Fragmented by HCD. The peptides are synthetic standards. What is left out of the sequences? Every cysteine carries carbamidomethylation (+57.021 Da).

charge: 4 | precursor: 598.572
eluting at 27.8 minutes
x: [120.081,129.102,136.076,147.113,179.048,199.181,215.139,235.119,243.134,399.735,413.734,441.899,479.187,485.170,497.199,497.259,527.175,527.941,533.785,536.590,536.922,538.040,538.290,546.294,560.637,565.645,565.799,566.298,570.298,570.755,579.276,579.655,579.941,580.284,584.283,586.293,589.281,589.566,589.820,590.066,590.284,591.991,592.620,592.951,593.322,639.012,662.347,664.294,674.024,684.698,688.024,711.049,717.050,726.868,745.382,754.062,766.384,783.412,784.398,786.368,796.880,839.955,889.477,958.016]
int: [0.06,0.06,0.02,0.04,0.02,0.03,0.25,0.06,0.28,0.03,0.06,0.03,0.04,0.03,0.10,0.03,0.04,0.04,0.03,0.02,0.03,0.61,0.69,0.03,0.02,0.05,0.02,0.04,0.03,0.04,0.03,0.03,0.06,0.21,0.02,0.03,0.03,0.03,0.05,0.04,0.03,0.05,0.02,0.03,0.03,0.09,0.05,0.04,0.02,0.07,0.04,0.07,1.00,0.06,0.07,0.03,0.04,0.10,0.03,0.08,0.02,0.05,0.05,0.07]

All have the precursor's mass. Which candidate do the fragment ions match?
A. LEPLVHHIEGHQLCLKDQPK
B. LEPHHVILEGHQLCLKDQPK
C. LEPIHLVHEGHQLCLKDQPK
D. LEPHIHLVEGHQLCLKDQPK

Selected: B, LEPHHVILEGHQLCLKDQPK. Matched b and y ions stand at 10 for A, 15 for B, 8 for C and 10 for D.

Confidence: 99%
Identified fragments: y1-H2O+ 129.102, y1+ 147.113, a2+ 215.139, int. PH 235.119, b2+ 243.134, b7++ 413.734, y11+++ 441.899, y18++++ 538.040, y18++++ isotope 538.290, y19++++ 570.298, y15+++ 593.322, y16+++ 639.012, y11++ 662.347, b17+++ 674.024, y17+++ 684.698, y18+++ 717.050, y12++ 726.868, y13++ 783.412, y14++ 839.955, y15++ 889.477, y16++ 958.016